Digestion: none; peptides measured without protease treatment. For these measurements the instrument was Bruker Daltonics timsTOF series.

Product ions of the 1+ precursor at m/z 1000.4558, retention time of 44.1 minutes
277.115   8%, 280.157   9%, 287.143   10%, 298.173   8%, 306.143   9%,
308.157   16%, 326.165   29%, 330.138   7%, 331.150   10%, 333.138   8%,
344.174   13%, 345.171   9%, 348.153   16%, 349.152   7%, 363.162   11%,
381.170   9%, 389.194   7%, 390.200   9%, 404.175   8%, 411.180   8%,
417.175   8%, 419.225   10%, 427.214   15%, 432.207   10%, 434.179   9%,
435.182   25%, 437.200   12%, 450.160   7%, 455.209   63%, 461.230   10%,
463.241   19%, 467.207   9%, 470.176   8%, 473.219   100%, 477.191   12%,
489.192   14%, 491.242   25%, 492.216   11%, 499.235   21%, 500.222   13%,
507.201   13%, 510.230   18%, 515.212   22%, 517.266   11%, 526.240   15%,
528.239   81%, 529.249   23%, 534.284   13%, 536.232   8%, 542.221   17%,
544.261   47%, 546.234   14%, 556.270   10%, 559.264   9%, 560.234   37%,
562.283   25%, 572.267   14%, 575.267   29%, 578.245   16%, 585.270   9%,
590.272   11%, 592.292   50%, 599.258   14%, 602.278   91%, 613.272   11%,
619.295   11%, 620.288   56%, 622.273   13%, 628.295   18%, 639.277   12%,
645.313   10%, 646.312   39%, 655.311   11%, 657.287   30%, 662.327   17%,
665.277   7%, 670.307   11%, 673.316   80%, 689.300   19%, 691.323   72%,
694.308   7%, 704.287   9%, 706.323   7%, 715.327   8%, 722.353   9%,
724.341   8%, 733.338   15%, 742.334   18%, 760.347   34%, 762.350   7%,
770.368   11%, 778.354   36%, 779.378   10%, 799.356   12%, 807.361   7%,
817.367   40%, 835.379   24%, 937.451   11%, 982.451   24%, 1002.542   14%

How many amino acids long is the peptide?
It contains 9 residues.

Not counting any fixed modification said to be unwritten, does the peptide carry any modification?
No, none.

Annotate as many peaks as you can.
y4+: 381.17
y5+: 528.24
y6+: 657.29
y7+: 770.37
b3+: 344.17
b4+: 473.22
b5+: 620.29
b6+: 691.32
b7+: 778.35
b8+: 835.38
y4-H2O+: 363.16
y5-H2O+: 510.23
y6-H2O+: 639.28
b4-H2O+: 455.21
b5-H2O+: 602.28
b6-H2O+: 673.32
b7-H2O+: 760.35
b8-H2O+: 817.37
a5+: 592.29
p-H2O+: 982.45
EF internal: 277.12
FAS internal: 306.14
EFA-H2O internal: 330.14
EFA internal: 348.15
LEF internal: 390.20
EFAS internal: 435.18
LEFA internal: 461.23
TLEF internal: 491.24
EFA internal iso1: 349.15
y5+ iso1: 529.25

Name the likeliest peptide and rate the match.
ETLEFASGF
Confidence: 99%